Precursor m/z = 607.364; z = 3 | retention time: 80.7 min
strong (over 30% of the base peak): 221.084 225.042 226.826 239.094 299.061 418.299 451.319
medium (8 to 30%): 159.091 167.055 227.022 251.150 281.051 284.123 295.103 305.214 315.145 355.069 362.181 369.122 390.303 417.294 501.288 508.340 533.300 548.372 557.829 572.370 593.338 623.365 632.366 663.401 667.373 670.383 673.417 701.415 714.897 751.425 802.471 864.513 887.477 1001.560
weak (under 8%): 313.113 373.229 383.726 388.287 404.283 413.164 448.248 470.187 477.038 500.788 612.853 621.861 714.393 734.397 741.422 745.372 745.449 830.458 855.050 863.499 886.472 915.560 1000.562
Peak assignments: y1 = 451.319 | y2 = 548.372 | y3 = 663.401 | y10++ = 701.415 | b2 = 533.300 | b3 = 632.366 | b4 = 745.449 | b5 = 802.471 | b6 = 915.560 | y6-NH3++ = 501.288 | cleaved tag = 305.214
Candidates, best first:
  [TMTpro]-NNVIGLLEDPK[TMTpro]	0.99
Monoisotopic mass: 1819.0700 Da | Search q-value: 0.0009
Another precursor seems to contribute: [TMTpro]-LPGEEGLWQIHLQDGK[TMTpro] [z=4] - y2 = 508.340 | b3 = 572.370 | y3 = 623.365 | y4 = 751.425 | b5 = 830.458 | y5 = 864.513 | b6 = 887.477 | b7 = 1000.562

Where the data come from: Cleavage enzyme: trypsin. Note that the instrument was Orbitrap Fusion Lumos.